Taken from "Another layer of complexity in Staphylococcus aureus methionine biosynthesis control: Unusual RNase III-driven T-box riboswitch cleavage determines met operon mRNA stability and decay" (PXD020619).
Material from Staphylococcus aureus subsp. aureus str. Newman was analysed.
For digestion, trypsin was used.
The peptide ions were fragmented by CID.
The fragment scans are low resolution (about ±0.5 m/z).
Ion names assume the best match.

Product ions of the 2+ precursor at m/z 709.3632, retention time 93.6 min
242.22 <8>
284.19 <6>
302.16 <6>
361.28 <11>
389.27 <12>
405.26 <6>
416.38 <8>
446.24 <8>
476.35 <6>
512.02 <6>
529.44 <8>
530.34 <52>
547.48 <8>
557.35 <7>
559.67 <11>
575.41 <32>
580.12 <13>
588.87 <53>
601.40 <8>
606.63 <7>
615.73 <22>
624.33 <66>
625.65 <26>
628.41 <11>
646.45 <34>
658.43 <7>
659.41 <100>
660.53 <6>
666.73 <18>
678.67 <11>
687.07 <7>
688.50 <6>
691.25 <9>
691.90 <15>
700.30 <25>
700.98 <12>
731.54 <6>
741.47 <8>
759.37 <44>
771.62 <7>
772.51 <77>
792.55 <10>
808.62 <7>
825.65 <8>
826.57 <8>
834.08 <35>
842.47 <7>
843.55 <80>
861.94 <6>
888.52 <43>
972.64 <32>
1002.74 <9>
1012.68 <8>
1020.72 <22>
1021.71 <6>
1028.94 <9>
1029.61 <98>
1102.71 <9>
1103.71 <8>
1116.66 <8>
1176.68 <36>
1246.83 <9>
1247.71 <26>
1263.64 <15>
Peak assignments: [(302.16, "y2 +FK(+8)"), (416.38, "y3 +N"), (530.34, "y4 +N"), (659.41, "y5 +E"), (772.51, "y6 +L"), (843.55, "y7 +A"), (972.64, "y8 +E"), (1029.61, "y9 +G"), (1176.68, "y10 +F"), (588.87, "y10²⁺"), (1247.71, "y11 +A"), (624.33, "y11²⁺"), (242.22, "b3 +AVA"), (389.27, "b4 +F"), (446.24, "b5 +G"), (575.41, "b6 +E"), (646.45, "b7 +A"), (759.37, "b8 +L"), (888.52, "b9 +E"), (1116.66, "b11 +NN"), (1263.64, "b12 +F"), (284.19, "y2-H2O"), (825.65, "y7-H2O"), (580.12, "y10-H2O²⁺"), (557.35, "b6-H2O"), (628.41, "b7-H2O"), (741.47, "b8-H2O"), (361.28, "a4"), (731.54, "a8"), (700.30, "precursor-H2O²⁺"), (660.53, "y5 13C")]
ID: AVAFGEALENNFK(+8) 99%
Mods: a heavy SILAC label on K13 | Chemical formula: C58[13C]6H96N14[15N]2O20 | Mass error: -0.7 ppm | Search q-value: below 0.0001 | Protein match: Serine hydroxymethyltransferase (glyA, A6QIV7) | Residues the ladder does not order: A1-V2